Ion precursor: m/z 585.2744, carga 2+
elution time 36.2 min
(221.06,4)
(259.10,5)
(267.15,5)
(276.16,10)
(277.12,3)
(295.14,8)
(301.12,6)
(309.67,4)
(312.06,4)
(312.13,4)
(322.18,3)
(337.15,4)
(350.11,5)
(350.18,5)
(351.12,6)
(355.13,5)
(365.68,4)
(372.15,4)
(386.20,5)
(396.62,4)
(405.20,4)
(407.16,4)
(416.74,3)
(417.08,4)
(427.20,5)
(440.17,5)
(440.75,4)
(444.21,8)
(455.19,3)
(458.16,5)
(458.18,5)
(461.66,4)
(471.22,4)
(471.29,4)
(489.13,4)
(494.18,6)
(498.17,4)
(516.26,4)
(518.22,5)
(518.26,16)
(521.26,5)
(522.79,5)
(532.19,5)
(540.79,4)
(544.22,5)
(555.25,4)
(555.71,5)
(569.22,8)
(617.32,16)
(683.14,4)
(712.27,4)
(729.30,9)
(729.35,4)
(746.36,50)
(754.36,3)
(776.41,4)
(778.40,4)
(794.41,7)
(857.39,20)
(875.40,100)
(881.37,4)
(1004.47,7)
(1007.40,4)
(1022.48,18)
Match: FFEEVNDAAK
Confidence: secure, 99%
Other possibilities: -
Monoisotopic mass: 1168.5401 Da
Matched intensity: 54%
Bond coverage: 6 of 9
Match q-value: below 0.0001
Interpreted peaks: 267.15 a(2), 277.12 internal FE, 295.14 b(2), 372.15 internal NDAA, 386.20 y(4)-H2O, 458.18 internal EVND, 518.26 y(5), 617.32 y(6), 729.35 y(7)-NH3, 746.36 y(7), 857.39 y(8)-H2O, 875.40 y(8), 881.37 b(7), 1004.47 y(9)-H2O, 1022.48 y(9)

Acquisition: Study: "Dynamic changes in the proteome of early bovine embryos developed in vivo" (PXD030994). In terms of species, the sample is from Bos taurus. Proteins were subjected to digestion with trypsin. For these measurements the instrument was timsTOF Pro.